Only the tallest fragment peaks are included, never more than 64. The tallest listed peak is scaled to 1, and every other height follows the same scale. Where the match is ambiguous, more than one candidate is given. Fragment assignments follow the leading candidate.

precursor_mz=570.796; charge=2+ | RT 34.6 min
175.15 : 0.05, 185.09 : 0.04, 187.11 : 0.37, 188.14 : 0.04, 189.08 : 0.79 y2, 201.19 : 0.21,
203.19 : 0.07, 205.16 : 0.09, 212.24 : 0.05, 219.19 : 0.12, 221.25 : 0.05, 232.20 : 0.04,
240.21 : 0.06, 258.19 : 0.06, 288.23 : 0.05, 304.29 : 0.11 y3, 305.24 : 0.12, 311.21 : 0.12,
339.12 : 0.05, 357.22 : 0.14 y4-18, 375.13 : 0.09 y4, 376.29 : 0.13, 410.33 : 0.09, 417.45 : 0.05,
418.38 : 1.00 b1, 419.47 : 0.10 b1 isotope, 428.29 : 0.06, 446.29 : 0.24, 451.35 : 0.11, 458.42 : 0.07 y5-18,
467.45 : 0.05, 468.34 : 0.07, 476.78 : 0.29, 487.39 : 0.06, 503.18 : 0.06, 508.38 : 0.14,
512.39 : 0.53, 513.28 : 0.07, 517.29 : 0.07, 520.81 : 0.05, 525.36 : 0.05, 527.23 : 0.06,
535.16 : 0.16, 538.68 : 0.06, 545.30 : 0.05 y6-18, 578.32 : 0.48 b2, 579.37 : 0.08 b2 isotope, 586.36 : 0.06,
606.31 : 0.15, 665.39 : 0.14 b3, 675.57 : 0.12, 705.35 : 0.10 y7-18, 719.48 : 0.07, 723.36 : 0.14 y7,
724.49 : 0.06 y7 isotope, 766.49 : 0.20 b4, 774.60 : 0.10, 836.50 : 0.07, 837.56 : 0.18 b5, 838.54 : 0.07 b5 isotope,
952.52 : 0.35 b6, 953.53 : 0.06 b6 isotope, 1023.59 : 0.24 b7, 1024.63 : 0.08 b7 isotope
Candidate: [+304.2054]-LC[+57.0215]STADAV - 99%
Mods: an iTRAQ 8-plex tag on the N-terminus and carbamidomethylation on C2
Monoisotopic mass: 1139.5799 Da
Matched intensity: 50%
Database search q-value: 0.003
From protein: Splicing regulatory glutamine/lysine-rich protein 1 (Srek1, Q9JKL7)
Protein positions: 487-494

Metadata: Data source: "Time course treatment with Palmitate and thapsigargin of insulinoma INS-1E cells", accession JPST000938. Biological source: Rattus rattus. The digestion used trypsin. Fragmentation by CID; spectra measured on LTQ Orbitrap Velos. The fragment scans are low resolution (about ±0.5 m/z).